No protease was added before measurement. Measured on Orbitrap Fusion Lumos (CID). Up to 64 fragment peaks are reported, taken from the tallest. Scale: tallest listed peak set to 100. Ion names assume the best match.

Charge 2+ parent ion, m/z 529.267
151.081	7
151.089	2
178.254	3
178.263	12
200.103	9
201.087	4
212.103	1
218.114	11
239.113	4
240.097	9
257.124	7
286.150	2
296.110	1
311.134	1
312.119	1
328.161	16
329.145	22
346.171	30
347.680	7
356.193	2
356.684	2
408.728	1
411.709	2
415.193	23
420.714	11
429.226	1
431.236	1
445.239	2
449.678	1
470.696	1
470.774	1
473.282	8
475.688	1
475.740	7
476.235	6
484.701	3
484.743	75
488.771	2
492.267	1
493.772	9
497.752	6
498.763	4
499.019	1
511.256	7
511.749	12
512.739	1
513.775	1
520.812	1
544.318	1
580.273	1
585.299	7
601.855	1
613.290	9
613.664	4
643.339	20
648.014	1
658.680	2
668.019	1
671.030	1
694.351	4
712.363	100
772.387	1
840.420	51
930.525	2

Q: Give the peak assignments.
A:
ion	m/z
y2 +QA	218.114
y3 +Q	346.171
y4 +V	445.239
y6 +PT	643.339
y7 +E	772.387
b2 +RE	286.150
b3 +E	415.193
b5 +PT	613.290
b6 +V	712.363
b6^2	356.684
b7 +Q	840.420
b7^2	420.714
b8^2 +Q	484.743
y2-H2O	200.103
y2-NH3	201.087
y3-H2O	328.161
y3-NH3	329.145
b6-H2O	694.351
b6-H2O^2	347.680
b7-H2O^2	411.709
b8-H2O^2	475.740
a5	585.299
int. QQ	257.124
int. VQQ	356.193

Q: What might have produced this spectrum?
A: REEPTVQQA
Chance of being right: 99%